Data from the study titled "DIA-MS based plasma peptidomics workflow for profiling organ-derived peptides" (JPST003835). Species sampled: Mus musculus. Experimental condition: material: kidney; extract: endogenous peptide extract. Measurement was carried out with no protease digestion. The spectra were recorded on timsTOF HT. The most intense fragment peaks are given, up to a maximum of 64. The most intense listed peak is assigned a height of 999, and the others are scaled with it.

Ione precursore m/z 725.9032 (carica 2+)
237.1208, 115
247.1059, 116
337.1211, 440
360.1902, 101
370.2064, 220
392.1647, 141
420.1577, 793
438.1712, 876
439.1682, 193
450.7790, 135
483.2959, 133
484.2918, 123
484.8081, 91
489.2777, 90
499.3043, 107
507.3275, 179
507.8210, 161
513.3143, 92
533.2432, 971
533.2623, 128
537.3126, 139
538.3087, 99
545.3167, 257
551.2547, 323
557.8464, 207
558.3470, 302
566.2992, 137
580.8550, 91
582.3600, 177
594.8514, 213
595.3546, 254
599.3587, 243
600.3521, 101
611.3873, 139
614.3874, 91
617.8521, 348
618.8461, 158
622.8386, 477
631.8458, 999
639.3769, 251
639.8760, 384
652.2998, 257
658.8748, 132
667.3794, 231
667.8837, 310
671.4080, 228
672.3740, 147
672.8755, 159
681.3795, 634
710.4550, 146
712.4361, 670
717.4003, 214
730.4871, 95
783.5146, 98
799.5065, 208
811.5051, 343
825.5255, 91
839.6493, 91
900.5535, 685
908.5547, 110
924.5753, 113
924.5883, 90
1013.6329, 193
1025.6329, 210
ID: (+42.01)-MYTITKGPSKLVA (almost certain, 99%)
Elemental formula: C66H111N15O19S; Mass error: +1.2 ppm; Explained intensity: 56%; Bond coverage: 9 of 12; From protein: MAPK regulated corepressor interacting protein 2 (Mcrip2, Q9CQB2); Protein positions: 1-13; Protein's organism: Mus musculus; Stretches of unproven order: P8-L11
Fragment ions:
| m/z | ion |
|---|---|
| 614.39 | y6 |
| 671.41 | y7 +G |
| 799.51 | y8 +K |
| 900.55 | y9 +T |
| 450.78 | y9^2 |
| 1013.63 | y10 +I |
| 507.33 | y10^2 |
| 557.85 | y11^2 +T |
| 639.38 | y12^2 +Y |
| 337.12 | b2 +(+42.01)-MY |
| 438.17 | b3 +T |
| 551.25 | b4 +I |
| 652.30 | b5 +T |
| 631.85 | b11^2 |
| 681.38 | b12^2 +V |
| 420.16 | b3-H2O |
| 533.24 | b4-H2O |
| 566.30 | b10-H2O^2 |
| 622.84 | b11-H2O^2 |
| 672.37 | b12-H2O^2 |
| 672.88 | b12-NH3^2 |
| 370.21 | internal KGPS |
| 639.88 | y12^2 M+1 |